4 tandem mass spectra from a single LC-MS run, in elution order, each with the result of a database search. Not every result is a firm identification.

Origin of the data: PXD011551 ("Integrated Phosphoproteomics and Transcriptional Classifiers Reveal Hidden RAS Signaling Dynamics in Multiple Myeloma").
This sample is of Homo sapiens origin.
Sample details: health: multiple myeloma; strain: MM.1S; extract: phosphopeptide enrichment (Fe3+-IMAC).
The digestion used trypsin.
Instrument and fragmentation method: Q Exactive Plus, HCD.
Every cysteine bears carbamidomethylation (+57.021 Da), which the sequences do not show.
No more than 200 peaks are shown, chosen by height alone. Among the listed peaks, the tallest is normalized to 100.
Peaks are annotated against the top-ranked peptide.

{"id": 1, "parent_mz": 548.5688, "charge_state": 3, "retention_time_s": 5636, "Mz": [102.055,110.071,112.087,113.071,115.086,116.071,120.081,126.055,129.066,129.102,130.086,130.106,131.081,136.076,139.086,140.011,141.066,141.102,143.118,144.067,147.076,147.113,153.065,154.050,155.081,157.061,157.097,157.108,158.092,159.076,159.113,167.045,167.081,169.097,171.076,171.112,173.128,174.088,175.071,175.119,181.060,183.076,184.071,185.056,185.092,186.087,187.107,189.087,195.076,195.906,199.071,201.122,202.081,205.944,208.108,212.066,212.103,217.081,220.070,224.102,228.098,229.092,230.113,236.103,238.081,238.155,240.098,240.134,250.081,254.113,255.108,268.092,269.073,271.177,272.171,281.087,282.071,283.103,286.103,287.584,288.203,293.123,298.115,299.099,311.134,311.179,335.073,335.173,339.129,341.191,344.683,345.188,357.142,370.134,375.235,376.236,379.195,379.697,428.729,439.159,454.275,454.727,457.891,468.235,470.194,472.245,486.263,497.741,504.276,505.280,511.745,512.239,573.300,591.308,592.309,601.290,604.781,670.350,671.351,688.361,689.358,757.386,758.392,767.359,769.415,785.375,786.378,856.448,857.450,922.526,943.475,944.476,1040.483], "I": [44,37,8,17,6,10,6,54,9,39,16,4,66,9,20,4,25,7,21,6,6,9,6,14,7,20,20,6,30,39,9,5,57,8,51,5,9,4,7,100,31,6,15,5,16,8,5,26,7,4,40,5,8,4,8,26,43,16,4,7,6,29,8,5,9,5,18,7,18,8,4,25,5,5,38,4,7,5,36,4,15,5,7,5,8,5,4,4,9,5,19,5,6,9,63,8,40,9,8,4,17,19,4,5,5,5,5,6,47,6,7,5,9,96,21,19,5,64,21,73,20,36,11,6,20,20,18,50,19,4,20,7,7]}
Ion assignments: a1+ (102.055) | imm. R-NH3 (112.087) | int(SA-CO) (131.081) | int(SA-H2O) (141.066) | int(SS-CO) (147.076) | int(SS-H2O) (157.061) | int(PS-CO) (157.097) | y1-H2O+ (157.108) | y1-NH3+ (158.092) | int(SA) (159.076) | int(SV-CO) (159.113) | int(PS-H2O) (167.081) | int(SV-H2O) (169.097) | int(SL-CO) (173.128) | int(NS-CO) (174.088) | int(SS) (175.071) | y1+ (175.119) | int(NS-H2O) (184.071) | int(PS) (185.092) | int(AN) (186.087) | int(SV) (187.107) | a2+ (189.087) | b2-H2O+ (199.071) | int(SL) (201.122) | int(NS) (202.081) | b2+ (217.081) | int(NN) (229.092) | y2-NH3+ (271.177) | b3-H2O+ (286.103) | y2+ (288.203) | y6++ (344.683) | y6++ iso1 (345.188) | b4-H2O+ (357.142) | y3+ (375.235) | y3+ iso1 (376.236) | y7-H3PO4++ (379.195) | y7-H3PO4++ iso1 (379.697) | y8-H3PO4++ (428.729) | y9-H3PO4++ (472.245) | y4-H2O+ (486.263) | y4+ (504.276) | y4+ iso1 (505.280) | y5-H2O+ (573.300) | y5+ (591.308) | y5+ iso1 (592.309) | y6-H2O+ (670.350) | y6-H2O+ iso1 (671.351) | y6+ (688.361) | y6+ iso1 (689.358) | y7-H3PO4+ (757.386) | y7-H3PO4+ iso1 (758.392) | y8-H3PO4+ (856.448) | y8-H3PO4+ iso1 (857.450) | y9-H3PO4+ (943.475) | y9-H3PO4+ iso1 (944.476)
Candidate sequences:
1. ESSANNSVS[Phospho]PSESLR (confident)
PTMs: phosphorylation on S9
Matched intensity: 60%
Organism: Homo sapiens

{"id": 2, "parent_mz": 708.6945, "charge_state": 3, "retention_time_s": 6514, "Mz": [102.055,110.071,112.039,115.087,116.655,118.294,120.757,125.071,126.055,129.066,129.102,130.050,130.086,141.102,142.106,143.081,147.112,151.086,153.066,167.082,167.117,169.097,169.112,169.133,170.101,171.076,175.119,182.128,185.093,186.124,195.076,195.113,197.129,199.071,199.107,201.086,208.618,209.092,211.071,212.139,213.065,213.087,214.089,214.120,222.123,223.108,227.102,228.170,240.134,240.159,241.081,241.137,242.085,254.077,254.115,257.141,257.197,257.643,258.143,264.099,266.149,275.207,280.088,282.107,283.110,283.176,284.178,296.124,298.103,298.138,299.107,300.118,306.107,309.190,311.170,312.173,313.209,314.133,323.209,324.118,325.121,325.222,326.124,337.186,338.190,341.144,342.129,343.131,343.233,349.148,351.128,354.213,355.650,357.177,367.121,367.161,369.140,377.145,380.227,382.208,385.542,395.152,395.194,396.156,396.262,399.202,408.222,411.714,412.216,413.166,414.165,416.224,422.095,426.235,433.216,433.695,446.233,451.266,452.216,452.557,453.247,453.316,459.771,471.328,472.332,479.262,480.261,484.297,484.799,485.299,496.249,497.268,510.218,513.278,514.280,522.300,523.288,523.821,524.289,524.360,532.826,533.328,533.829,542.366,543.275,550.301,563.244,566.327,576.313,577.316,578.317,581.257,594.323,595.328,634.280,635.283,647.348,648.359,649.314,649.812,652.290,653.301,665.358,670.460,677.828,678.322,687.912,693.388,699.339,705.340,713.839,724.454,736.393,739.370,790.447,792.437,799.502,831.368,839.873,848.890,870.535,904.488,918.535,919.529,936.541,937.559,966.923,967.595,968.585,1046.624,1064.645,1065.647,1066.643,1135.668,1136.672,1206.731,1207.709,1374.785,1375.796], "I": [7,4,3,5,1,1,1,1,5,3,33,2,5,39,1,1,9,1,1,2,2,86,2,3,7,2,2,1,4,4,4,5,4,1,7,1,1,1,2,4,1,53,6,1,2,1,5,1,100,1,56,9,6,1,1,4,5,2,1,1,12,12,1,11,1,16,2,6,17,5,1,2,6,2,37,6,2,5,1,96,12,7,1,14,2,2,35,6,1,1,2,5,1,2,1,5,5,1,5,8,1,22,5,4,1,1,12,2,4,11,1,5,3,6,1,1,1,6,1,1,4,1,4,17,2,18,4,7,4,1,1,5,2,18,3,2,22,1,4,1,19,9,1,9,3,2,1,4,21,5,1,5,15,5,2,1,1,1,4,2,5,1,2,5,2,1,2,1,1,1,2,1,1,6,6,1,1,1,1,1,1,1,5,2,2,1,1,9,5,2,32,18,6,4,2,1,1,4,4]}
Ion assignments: imm. E (102.055) | y1-H2O+ (129.102) | y1-NH3+ (130.086) | y1+ (147.112) | int(AAA) (214.120) | int(APA) (240.134) | b2-H3PO4+ (241.081) | int(APA) iso1 (241.137) | b2-H3PO4+ iso1 (242.085) | y2-H2O+ (257.197) | int(APP) (266.149) | y2+ (275.207) | int(PAE) (298.138) | int(APAA) (311.170) | int(APAA) iso1 (312.173) | int(PVK) (325.222) | int(PAAP) (337.186) | int(PAAP) iso1 (338.190) | b3-H3PO4+ (342.129) | b3-H3PO4+ iso1 (343.131) | int(PPAE) (395.194) | int(KAPV) (396.262) | int(PAAPA) (408.222) | b4-H3PO4+ (413.166) | b3-H2O+ (422.095) | int(PAEK) (426.235) | y4-H2O+ (453.316) | y4+ (471.328) | y4+ iso1 (472.332) | int(PAAPAA) (479.262) | int(PAAPAA) iso1 (480.261) | y9++ (484.297) | y9++ iso1 (484.799) | y9++ iso2 (485.299) | int(PAEKA) (497.268) | b5-H3PO4+ (510.218) | int(PPAEK) (523.288) | y10-H2O++ (523.821) | int(PPAEK) iso1 (524.289) | y10++ (532.826) | y10++ iso1 (533.328) | y10++ iso2 (533.829) | y5+ (542.366) | b6-H3PO4+ (581.257) | int(PPAEKA) (594.323) | int(PPAEKA) iso1 (595.328) | b7-H3PO4+ (652.290) | y6+ (670.460) | y14++ (687.912) | y7+ (799.502) | y8+ (870.535) | y9+ (967.595) | y10-H2O+ (1046.624) | y10+ (1064.645) | y10+ iso1 (1065.647) | y10+ iso2 (1066.643) | y12+ (1206.731)
Candidate sequences:
1. [Acetyl]-S[Phospho]ETAPAAPAAAPPAEKAPVKK (probable)
2. [Acetyl]-SET[Phospho]APAAPAAAPPAEKAPVKK (unlikely)
Positional isomers that this scan does not fully resolve.
PTMs: acetylation on the N-terminus and phosphorylation on S1
Matched intensity: 47%
Organism: Homo sapiens

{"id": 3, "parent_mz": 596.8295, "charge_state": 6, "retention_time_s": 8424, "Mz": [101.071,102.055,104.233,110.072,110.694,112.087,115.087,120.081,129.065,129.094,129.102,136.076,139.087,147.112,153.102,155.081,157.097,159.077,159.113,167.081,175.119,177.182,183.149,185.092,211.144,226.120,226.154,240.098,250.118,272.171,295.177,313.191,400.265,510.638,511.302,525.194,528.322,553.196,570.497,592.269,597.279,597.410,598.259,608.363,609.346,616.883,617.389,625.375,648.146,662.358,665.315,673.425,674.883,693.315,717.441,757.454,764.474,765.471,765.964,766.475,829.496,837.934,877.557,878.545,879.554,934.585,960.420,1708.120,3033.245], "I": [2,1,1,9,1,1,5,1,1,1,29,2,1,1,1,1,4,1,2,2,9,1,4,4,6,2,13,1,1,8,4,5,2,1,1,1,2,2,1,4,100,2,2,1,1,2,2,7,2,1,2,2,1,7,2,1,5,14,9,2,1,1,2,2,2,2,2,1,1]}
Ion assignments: imm. Q (101.071) | imm. R-NH3 (112.087) | y1+ (175.119) | y2+ (272.171) | y5++ (313.191) | y3+ (400.265) | y14+++ (510.638) | y4-NH3+ (511.302) | y4+ (528.322) | b6+ (592.269) | y11-NH3++ (608.363) | y11++ (616.883) | y11++ iso1 (617.389) | y5+ (625.375) | y12++ (673.425) | b7+ (693.315) | y14++ (765.471) | y8+ (934.585) | b10-H3PO4+ (960.420)
Candidate sequences:
1. SRSSSSTPTS[Phospho]PKPLLQSPKPSLAARPVIPQKPR (possible)
2. SRSSSSTPTSPKPLLQS[Phospho]PKPSLAARPVIPQKPR (unlikely)
3. SRSSSSTPT[Phospho]SPKPLLQSPKPSLAARPVIPQKPR (unlikely)
Positional isomers that this scan does not fully resolve.
Organism: Homo sapiens

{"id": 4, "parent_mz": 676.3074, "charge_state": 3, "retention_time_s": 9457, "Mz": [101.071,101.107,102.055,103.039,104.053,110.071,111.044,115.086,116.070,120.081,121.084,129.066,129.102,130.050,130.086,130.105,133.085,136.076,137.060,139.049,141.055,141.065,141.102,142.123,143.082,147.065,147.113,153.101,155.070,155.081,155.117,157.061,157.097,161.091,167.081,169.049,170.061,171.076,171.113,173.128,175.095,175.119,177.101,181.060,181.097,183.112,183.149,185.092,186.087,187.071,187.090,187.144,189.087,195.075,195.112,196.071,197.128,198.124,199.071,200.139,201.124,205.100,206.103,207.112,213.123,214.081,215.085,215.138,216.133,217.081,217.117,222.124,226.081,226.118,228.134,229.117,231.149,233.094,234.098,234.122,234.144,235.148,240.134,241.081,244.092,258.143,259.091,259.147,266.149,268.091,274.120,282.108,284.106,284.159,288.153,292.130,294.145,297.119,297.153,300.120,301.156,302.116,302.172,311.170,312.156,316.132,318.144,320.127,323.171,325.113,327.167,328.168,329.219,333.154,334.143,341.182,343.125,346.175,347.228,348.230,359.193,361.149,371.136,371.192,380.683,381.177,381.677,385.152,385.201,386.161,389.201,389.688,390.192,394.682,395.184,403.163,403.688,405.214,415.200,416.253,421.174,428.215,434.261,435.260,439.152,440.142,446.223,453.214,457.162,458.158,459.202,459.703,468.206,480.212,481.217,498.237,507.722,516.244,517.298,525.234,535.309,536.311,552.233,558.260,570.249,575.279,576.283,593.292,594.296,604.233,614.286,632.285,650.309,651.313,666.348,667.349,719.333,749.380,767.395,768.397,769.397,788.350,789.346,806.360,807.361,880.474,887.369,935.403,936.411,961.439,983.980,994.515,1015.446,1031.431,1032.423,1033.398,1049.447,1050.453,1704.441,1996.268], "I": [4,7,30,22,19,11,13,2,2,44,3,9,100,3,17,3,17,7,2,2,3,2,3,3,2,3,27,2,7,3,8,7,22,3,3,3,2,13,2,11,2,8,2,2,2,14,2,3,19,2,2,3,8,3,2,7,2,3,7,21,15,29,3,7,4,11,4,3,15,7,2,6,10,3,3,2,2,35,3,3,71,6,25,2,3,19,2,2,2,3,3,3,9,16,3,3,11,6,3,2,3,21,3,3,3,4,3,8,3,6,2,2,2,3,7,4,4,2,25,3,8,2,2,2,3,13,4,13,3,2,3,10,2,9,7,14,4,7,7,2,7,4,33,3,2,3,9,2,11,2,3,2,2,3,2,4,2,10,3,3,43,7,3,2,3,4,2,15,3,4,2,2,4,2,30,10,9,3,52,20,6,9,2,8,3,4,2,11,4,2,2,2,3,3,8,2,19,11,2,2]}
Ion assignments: a1+ (101.107) | imm. E (102.055) | imm. M (104.053) | imm. F (120.081) | imm. F iso1 (121.084) | y1-H2O+ (129.102) | y1-NH3+ (130.086) | y1-H2O+ iso1 (130.105) | y1+ (147.113) | int(TS-CO) (161.091) | int(TS-H2O) (171.076) | int(SL-CO) (173.128) | int(SL-H2O) (183.112) | int(IT-CO) (187.144) | int(TS) (189.087) | int(IT-H2O) (197.128) | int(SE-H2O) (199.071) | int(NI-CO) (200.139) | int(SL) (201.124) | int(TM-CO) (205.100) | int(TM-CO) iso1 (206.103) | int(TM-H2O) (215.085) | int(IT) (215.138) | y2-H2O+ (216.133) | int(SE) (217.081) | y2-NH3+ (217.117) | int(EN-H2O) (226.081) | int(NI) (228.134) | int(TM) (233.094) | int(TM) iso1 (234.098) | y2+ (234.144) | y2+ iso1 (235.148) | b2-H2O+ (240.134) | int(EN) (244.092) | b2+ (258.143) | b2+ iso1 (259.147) | int(SFG-H2O) (274.120) | int(TSL-H2O) (284.159) | int(SLS) (288.153) | int(SFG) (292.130) | b5++ (297.153) | int(MTS-H2O) (302.116) | int(TSL) (302.172) | int(TMT-H2O) (316.132) | int(MTS) (320.127) | y3-H2O+ (329.219) | int(TMT) (334.143) | b3-H2O+ (341.182) | y3+ (347.228) | y3+ iso1 (348.230) | b3+ (359.193) | int(TSLS) (389.201) | b8-H3PO4++ (403.688) | y4-H2O+ (416.253) | int(TMTS) (421.174) | b4-H2O+ (428.215) | y4+ (434.261) | y4+ iso1 (435.260) | b4+ (446.223) | b9-H3PO4++ (468.206) | y5-H2O+ (517.298) | b10-H3PO4++ (525.234) | y5+ (535.309) | y5+ iso1 (536.311) | b5-H2O+ (575.279) | b5-H2O+ iso1 (576.283) | b5+ (593.292) | b5+ iso1 (594.296) | b6+ (650.309) | b6+ iso1 (651.313) | y6+ (666.348) | y6+ iso1 (667.349) | b7-H3PO4+ (719.333) | y7-H2O+ (749.380) | y7+ (767.395) | y7+ iso1 (768.397) | y7+ iso2 (769.397) | b8-H3PO4+ (806.360) | b8-H3PO4+ iso1 (807.361) | y8+ (880.474) | b9-H3PO4+ (935.403) | b9-H3PO4+ iso1 (936.411) | y9+ (994.515) | b10-H3PO4+ (1049.447) | b10-H3PO4+ iso1 (1050.453)
Candidate sequences:
1. KETSFGS[Phospho]SENITMTSLSK (possible)
2. KETSFGSS[Phospho]ENITMTSLSK (possible)
Positional isomers that this scan does not fully resolve.
Organism: Homo sapiens